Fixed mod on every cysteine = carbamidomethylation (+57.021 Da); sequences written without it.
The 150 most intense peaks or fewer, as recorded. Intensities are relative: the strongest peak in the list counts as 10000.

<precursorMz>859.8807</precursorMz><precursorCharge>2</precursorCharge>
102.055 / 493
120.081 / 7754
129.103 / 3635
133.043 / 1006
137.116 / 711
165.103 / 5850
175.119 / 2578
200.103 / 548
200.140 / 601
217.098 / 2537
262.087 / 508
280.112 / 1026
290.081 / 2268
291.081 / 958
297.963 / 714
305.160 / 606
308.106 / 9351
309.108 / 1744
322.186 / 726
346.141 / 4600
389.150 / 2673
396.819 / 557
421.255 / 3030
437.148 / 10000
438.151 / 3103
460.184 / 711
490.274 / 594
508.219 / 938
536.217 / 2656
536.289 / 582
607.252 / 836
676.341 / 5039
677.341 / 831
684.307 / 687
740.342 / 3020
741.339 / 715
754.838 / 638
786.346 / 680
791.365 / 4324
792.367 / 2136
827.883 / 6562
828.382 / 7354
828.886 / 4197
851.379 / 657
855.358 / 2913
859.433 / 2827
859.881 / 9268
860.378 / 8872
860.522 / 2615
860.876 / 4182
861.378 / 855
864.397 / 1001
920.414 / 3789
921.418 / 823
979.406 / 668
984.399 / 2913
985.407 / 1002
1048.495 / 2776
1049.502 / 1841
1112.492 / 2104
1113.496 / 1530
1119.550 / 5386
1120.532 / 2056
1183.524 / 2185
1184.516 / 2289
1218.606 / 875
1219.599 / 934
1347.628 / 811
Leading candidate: FCEVAKEN[Deamidated]GM[Oxidation]DVFR [99%]
Modifications: deamidation on N8 and oxidation on M10
Chemical formula: C73H111N19O25S2
Monoisotopic mass: 1717.7440 Da
Matched intensity: 76%
Bonds covered: 12 of 13
Ions assigned: 175.119 is y1, 322.186 is y2, 421.255 is y3, 536.289 is y4, 740.342 is y6, 855.358 is y7, 984.399 is y8, 1112.492 is y9, 1183.524 is y10, 786.346 is y13++, 308.106 is b2, 437.148 is b3, 536.217 is b4, 607.252 is b5, 864.397 is b7, 979.406 is b8, 305.160 is y2-NH3, 676.341 is y6-CH4SO, 791.365 is y7-CH4SO, 920.414 is y8-CH4SO, 1218.606 is y11-CH4SO, 280.112 is a2, 508.219 is a4, 827.883 is parent-CH4SO++, 851.379 is parent-NH3++, 859.881 is parent++, 200.140 is internal AK, 262.087 is internal CE-CO, 290.081 is internal CE, 389.150 is internal CEV, 460.184 is internal CEVA, 102.055 is imm(E), 120.081 is imm(F), 133.043 is imm(C(cam)), 309.108 is b2 isotope, 438.151 is b3 isotope, 677.341 is y6-CH4SO isotope, 741.339 is y6 isotope, 792.367 is y7-CH4SO isotope, 828.382 is parent-CH4SO++ isotope, 828.886 is parent-CH4SO++ 2nd isotope, 860.378 is parent++ isotope, 860.876 is parent++ 2nd isotope, 861.378 is parent++ 3rd isotope, 921.418 is y8-CH4SO isotope, 985.407 is y8 isotope, 1113.496 is y9 isotope, 1219.599 is y11-CH4SO isotope

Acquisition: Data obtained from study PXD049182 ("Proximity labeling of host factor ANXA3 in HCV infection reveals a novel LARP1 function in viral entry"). Experimental condition: organism: Homo sapiens; hepatitis C virus; strain: Huh7.5; material: cell lysate streptavidin pull-down; extract: biotinylated proteins, streptavidin enrichment, in-gel trypsin digest. Proteins were digested with trypsin. Fragmentation was carried out by HCD, with Q Exactive as the instrument.